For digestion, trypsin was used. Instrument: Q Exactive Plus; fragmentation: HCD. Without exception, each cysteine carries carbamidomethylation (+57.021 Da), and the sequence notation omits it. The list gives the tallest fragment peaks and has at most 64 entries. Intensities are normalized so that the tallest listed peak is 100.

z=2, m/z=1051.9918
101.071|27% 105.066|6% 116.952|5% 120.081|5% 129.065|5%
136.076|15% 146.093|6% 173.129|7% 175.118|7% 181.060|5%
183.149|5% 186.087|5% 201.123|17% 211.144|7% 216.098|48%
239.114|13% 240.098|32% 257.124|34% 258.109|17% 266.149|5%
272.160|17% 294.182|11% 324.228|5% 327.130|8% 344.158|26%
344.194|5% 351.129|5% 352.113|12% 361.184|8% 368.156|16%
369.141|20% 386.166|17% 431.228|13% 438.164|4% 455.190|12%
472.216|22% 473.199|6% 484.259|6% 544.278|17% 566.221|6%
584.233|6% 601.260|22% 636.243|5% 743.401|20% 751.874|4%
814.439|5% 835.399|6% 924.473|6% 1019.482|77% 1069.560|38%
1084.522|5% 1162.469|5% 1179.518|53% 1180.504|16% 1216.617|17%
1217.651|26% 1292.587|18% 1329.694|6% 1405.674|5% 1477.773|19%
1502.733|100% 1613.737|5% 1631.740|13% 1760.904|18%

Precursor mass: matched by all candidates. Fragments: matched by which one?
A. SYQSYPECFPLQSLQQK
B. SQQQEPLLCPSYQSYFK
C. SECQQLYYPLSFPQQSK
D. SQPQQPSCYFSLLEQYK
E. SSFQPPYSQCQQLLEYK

It is B, SQQQEPLLCPSYQSYFK. Matched fragment ions of the b and y series: 1 for A, 15 for B, 1 for C, 1 for D and 0 for E.

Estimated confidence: almost certain, 99%
Interpreted peaks:
  294.182 y2
  544.278 y4
  835.399 y6
  1019.482 y8
  1179.518 y9
  1292.587 y10
  1405.674 y11
  1502.733 y12
  751.874 y12++
  216.098 b2
  344.158 b3
  472.216 b4
  601.260 b5
  924.473 b8
  1084.522 b9
  1162.469 y9-NH3
  327.130 b3-NH3
  455.190 b4-NH3
  584.233 b5-NH3
  183.149 PL-CO internal
  211.144 PL internal
  240.098 QE-H2O internal
  257.124 QQ internal
  258.109 QE internal
  324.228 PLL internal
  368.156 QQE-H2O internal
  386.166 QQE internal
  484.259 PLLC internal
  101.071 imm. Q
  120.081 imm. F
  136.076 imm. Y